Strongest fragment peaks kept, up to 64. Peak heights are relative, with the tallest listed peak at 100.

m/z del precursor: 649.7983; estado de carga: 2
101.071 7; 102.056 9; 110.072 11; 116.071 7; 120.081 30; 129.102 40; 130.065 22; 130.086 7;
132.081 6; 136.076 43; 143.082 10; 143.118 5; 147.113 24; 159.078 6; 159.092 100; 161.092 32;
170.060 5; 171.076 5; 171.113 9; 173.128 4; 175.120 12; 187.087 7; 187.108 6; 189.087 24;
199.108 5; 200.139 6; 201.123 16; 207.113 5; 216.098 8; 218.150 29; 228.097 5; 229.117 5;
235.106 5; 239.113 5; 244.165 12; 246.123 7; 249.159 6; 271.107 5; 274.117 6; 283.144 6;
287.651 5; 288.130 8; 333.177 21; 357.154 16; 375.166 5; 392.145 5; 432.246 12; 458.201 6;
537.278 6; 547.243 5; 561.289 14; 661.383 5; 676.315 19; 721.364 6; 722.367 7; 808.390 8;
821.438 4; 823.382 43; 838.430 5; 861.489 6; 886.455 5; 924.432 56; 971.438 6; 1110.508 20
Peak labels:
- 159.09: immonium W
- 924.43: y8
- 823.38: y7
- 129.10: y1-H2O
- 161.09: a2
- 120.08: immonium F
- 218.15: y2
- 189.09: b2
- 147.11: y1
- 333.18: y3
- 1110.51: y9
- 676.32: y6
- 357.15: b3-H2O
- 201.12: y2-NH3
- 561.29: y5
- 432.25: y4
- 102.06: immonium E
- 130.09: y1-NH3
- 246.12: int SW-CO
- 200.14: y2-H2O
- 274.12: int SW
- 458.20: b4-H2O
- 171.08: b2-H2O
- 547.24: y9-NH3^2+
- 229.12: int EV
- 392.15: int FDE
- 375.17: b3
Best candidate: TSWTFDEVDAK
Match probability: 0.99
Molecular formula: C58H83N13O21
Monoisotopic mass: 1297.5826 Da
Share of listed intensity explained: 66%
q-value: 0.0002
Observed mass: 1297.582 Da

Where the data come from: Peptides were generated by digestion with trypsin.